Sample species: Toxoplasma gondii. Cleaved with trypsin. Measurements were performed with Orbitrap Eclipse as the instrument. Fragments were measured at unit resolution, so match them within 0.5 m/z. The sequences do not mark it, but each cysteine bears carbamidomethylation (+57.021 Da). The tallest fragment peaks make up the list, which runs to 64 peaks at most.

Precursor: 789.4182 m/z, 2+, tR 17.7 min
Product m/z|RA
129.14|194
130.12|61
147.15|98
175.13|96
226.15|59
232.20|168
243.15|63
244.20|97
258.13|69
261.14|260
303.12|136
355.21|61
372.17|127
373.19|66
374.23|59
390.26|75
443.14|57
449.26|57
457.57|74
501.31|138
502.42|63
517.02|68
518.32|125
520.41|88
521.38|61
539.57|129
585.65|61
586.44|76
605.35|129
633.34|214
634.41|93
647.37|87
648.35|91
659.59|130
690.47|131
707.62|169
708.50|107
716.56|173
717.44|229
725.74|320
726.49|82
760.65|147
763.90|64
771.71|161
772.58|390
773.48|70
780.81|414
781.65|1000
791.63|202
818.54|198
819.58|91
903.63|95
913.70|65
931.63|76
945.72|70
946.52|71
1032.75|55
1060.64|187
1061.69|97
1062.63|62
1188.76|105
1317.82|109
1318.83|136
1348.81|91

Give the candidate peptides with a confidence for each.
1. YREAIGKLEQENK [0.99]

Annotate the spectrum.
147.15 = y1, 261.14 = y2, 390.26 = y3, 518.32 = y4, 647.37 = y5, 760.65 = y6, 945.72 = y8, 449.26 = b3, 520.41 = b4, 633.34 = b5, 690.47 = b6, 818.54 = b7, 931.63 = b8, 1060.64 = b9, 1188.76 = b10, 1317.82 = b11, 659.59 = b11^2+, 716.56 = b12^2+, 129.14 = y1-H2O, 243.15 = y2-H2O, 244.20 = y2-NH3, 501.31 = y4-NH3, 303.12 = b2-NH3, 913.70 = b8-H2O, 605.35 = a5, 903.63 = a8, 1032.75 = a9, 780.81 = parent-H2O^2+, 634.41 = b5 isotope, 819.58 = b7 isotope, 1061.69 = b9 isotope

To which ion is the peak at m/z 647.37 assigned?
The signal at m/z 647.37 is annotated y5: the last 5 residues (EQENK), charge 1+.

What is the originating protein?
G protein gamma domain-containing protein (TGME49_252880, S8FDT0), residues 624 to 636.

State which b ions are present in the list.
b3, b4, b5, b6, b7, b8, b9, b10, b11 and b12.

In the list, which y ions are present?
y1, y2, y3, y4, y5, y6 and y8.